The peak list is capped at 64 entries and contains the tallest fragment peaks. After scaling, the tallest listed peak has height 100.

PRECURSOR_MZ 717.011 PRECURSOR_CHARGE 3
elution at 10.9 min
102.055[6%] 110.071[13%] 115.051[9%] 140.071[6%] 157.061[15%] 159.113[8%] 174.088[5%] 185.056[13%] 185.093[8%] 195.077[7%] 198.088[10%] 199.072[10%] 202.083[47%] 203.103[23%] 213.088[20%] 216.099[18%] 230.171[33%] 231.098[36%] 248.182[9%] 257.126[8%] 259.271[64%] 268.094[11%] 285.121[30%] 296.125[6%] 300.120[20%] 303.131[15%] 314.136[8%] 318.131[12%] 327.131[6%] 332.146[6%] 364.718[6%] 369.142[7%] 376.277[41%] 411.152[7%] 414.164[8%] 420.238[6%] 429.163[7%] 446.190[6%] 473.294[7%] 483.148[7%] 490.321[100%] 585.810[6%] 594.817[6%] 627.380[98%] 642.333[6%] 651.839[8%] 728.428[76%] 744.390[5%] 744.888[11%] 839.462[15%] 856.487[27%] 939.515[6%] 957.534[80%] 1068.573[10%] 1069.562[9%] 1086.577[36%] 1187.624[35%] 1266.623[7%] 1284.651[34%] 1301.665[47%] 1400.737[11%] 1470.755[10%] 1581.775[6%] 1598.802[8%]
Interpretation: SNTETESVNTETQTHNK[TMT6plex] (prob. 99%)
Calculated monoisotopic mass: 2148.0134 Da
Intensity explained: 80%
Bond coverage: 13 of 16
From protein: Uncharacterized protein YozQ (yozQ, Q7WY68)
Location: 31-47
Organism: Bacillus subtilis
Neutral mass: 2148.011 Da
Assigned peaks:
102.055 → imm(E)
110.071 → imm(H)
174.088 → a2
185.056 → b2-NH3
198.088 → internal-NT-H2O
202.083 → b2
203.103 → internal-TE-CO
213.088 → internal-TE-H2O
216.099 → internal-NT
230.171 → intact tag
231.098 → internal-TE
285.121 → b3-H2O
300.120 → internal-TES-H2O
303.131 → b3
314.136 → internal-TET-H2O
318.131 → internal-TES
332.146 → internal-TET
364.718 → y4++
376.277 → y1
414.164 → b4-H2O
420.238 → y5-NH3++
446.190 → internal-NTET
473.294 → y2-NH3
490.321 → y2
627.380 → y3
642.333 → y9-H2O++
728.428 → y4
744.390 → y11++
839.462 → y5-NH3
856.487 → y5
957.534 → y6
1068.573 → y7-H2O
1086.577 → y7
1187.624 → y8
1284.651 → y9-NH3
1301.665 → y9
1400.737 → y10
1470.755 → y11-NH3
1598.802 → y12-H2O

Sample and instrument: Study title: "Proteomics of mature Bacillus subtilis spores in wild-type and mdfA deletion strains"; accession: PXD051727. The sample under study is from Bacillus subtilis PY79. Sample details: strain: PY79; material: mature spores; extract: high pH reversed-phase peptide fraction; fraction: 1. Enzymatic digestion was performed using trypsin. The mass spectrometer used for acquisition was Orbitrap Fusion.